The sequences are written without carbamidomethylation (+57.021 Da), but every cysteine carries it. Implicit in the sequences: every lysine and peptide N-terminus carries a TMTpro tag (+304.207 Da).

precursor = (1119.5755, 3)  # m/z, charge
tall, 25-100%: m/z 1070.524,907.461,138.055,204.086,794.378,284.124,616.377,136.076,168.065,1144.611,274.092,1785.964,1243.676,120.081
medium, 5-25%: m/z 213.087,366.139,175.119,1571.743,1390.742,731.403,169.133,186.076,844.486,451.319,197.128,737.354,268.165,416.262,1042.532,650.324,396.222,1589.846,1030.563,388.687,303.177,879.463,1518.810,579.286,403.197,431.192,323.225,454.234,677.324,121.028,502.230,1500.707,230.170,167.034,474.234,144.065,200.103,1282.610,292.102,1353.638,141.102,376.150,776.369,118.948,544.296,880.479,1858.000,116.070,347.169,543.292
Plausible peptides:
1. GGCASGLYPDAFAPVAQFVNWIDSIIQR	almost certain
Formula: C147[13C]7H231N37[15N]2O43S
Error: +1.9 ppm
From protein: Neutrophil elastase (ELANE, P08246)
Species: Homo sapiens
Observed mass: 3355.705 Da
Ions assigned: 120.081 imm F, 136.076 imm Y, 169.133 PV-CO internal, 175.119 y1, 197.128 PV internal, 200.103 AQ internal, 213.087 PD internal, 268.165 APV internal, 284.124 PDA internal, 303.177 y2, 347.169 AQF internal, 376.150 YPD internal, 396.222 PVAQ internal, 416.262 y3, 431.192 PDAF internal, 502.230 WIDS internal, 543.292 PVAQF internal, 579.286 b3, 616.377 y5, 650.324 b4, 731.403 y6, 737.354 b5, 776.369 b6-H2O, 794.378 b6, 844.486 y7, 879.463 a7, 907.461 b7, 1030.563 y8, 1042.532 a8, 1070.524 b8, 1144.611 y9, 1243.676 y10, 1282.610 b10, 1353.638 b11, 1390.742 y11, 1500.707 b12, 1518.810 y12, 1571.743 b13, 1589.846 y13, 1785.964 y15

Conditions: Sample source (organism): Homo sapiens. Proteins were digested with trypsin. The instrument was Orbitrap Exploris 480, and the fragmentation method was HCD.